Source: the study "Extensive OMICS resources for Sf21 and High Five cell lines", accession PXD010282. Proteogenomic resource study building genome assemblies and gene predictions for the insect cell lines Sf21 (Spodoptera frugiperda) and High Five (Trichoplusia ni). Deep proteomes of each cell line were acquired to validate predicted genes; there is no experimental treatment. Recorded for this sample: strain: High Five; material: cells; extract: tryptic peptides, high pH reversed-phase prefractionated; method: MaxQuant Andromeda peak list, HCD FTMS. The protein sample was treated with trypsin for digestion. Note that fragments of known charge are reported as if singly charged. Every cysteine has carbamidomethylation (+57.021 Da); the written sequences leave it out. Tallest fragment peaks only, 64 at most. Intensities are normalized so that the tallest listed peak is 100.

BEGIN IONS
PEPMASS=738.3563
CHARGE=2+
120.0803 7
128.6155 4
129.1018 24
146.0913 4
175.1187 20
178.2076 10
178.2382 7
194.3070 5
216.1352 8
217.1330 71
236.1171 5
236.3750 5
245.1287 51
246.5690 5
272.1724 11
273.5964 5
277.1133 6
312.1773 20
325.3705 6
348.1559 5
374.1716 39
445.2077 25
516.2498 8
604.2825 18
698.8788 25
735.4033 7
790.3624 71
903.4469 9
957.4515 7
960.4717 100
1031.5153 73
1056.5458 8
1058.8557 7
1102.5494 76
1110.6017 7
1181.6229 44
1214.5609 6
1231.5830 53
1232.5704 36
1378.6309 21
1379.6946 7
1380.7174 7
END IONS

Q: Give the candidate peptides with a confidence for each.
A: PFEAAGIWYEHR
Estimated confidence: firm
Alternative assignments: none

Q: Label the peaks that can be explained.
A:
175.1187: y1
312.1773: y2
604.2825: y4
790.3624: y5
903.4469: y6
960.4717: y7
1031.5153: y8
1102.5494: y9
1231.5830: y10
245.1287: b2
374.1716: b3
445.2077: b4
516.2498: b5
1214.5609: y10-NH3
217.1330: a2
348.1559: int(FEA)
120.0803: imm F

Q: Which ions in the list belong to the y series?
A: y1, y2, y4, y5, y6, y7, y8, y9 and y10.